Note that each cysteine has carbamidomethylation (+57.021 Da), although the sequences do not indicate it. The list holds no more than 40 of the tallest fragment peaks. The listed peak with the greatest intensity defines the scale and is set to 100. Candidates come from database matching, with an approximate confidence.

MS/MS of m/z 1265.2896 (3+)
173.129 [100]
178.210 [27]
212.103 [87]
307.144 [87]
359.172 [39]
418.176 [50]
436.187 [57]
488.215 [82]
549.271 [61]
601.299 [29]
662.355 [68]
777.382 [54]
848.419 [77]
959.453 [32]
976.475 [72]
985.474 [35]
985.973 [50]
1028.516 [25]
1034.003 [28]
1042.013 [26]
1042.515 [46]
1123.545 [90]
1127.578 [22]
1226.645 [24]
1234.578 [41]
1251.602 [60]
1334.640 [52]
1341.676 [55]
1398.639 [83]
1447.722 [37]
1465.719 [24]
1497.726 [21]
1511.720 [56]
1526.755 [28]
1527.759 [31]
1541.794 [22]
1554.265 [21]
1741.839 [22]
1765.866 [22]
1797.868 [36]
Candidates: none found
Observed mass: 3792.847 Da

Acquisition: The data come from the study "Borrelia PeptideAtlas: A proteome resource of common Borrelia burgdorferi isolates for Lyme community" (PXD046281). Organism(s): Borreliella burgdorferi.